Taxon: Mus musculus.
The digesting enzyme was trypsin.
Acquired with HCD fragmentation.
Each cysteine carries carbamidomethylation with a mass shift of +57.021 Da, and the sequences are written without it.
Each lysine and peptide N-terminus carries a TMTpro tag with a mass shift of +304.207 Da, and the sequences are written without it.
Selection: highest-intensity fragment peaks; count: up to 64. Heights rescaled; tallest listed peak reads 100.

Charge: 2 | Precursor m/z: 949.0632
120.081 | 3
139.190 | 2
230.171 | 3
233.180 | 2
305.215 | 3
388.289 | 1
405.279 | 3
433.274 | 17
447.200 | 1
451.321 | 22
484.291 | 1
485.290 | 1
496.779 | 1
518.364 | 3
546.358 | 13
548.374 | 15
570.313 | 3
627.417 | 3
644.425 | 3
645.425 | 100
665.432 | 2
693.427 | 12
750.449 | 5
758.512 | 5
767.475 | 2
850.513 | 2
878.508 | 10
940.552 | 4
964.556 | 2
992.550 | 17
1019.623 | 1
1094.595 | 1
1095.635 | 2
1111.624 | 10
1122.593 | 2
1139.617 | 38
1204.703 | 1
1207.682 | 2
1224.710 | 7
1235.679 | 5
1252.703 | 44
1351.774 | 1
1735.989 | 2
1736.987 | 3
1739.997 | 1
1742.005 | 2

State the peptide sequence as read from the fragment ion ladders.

Charge 2+ and m/z 949.0632 put the neutral mass of the precursor at 1896.112 Da.

Here is the y series, read from the C-terminus and starting from water plus a proton (19.018):
y1 451.321: +432.303 = K(+304.21)
y2 548.374: +97.053 = P
y3 645.425: +97.051 = P
y4 758.512: +113.087 = L/I
y6 1019.623: +261.111 = a gap (could be F + N, in either order)
y8 1204.703: +185.080 = a gap (could be A + N, or G + Q, in either order)
y9 1351.774: +147.071 = F
Mass difference, last y ion to MH+: 545.35 = a gap (could be L/I + Q, after taking off the terminal +304.21, in either order)

b ladder, read from the N-terminal end, beginning with a proton (1.007):
b1 433.274: +432.267 = Q with the terminal +304.21
b2 546.358: +113.084 = L/I
b3 693.427: +147.069 = F
b4 750.449: +57.022 = G
b5 878.508: +128.059 = Q
b6 992.550: +114.042 = N
b7 1139.617: +147.067 = F
b8 1252.703: +113.086 = L/I
Delta mass, final b ion to full peptide (MH+ minus water): 626.41 = an unassigned stretch

QIFGQNFIPPK matches; calculated mass 1896.112 Da. The steps do not tell L from I, so the letters chosen there are not shown by the ladders.

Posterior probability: 99%
Ion assignments:
451.321 → y1
548.374 → y2
645.425 → y3
758.512 → y4
1019.623 → y6
1204.703 → y8
1351.774 → y9
433.274 → b1
546.358 → b2
693.427 → b3
750.449 → b4
878.508 → b5
992.550 → b6
1139.617 → b7
1252.703 → b8
627.417 → y3-H2O
1122.593 → b7-NH3
1235.679 → b8-NH3
405.279 → a1
518.364 → a2
665.432 → a3
850.513 → a5
964.556 → a6
1111.624 → a7
1224.710 → a8
940.552 → precursor-NH3(2+)
447.200 → internal FGQN
120.081 → Imm-F
305.215 → cleaved tag